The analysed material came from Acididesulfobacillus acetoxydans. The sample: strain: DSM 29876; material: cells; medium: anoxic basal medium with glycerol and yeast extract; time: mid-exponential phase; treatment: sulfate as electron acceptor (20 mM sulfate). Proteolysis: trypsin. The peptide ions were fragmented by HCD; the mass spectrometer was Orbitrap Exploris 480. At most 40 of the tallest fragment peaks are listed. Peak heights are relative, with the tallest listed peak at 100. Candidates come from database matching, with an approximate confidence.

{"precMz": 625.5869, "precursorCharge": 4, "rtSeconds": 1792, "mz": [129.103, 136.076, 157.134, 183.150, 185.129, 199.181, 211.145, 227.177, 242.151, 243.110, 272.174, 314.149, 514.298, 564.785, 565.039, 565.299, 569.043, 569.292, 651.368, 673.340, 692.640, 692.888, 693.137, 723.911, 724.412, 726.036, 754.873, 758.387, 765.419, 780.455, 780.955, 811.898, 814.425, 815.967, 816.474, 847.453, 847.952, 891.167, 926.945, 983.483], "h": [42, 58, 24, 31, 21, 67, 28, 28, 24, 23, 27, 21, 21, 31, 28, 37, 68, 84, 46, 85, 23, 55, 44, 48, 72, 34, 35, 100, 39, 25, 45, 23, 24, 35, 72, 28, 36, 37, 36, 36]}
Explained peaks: 136.076 imm Y | 199.181 a2 | 227.177 b2 | 272.174 y2 | 514.298 y4 | 569.043 y18++++ | 569.292 y18++++ isotope | 651.368 y5 | 673.340 y10++ | 726.036 y17+++ | 754.873 y11++ | 758.387 y18+++ | 811.898 y12++ | 814.425 y6 | 926.945 y14++ | 983.483 y15++
Interpretation: LLPPIITENYGQW[Dioxidation]KYHEIPR
Conf.: fairly confident
Runners-up: none close
PTMs: dioxidation on W13; Elemental formula: C117H175N29O32; Mass error: +9.1 ppm; Bonds covered: 11 of 19; Protein: Sulfite reductase (NADPH) (DEACI_0669, A0A8S0X3E4); Location: 14-33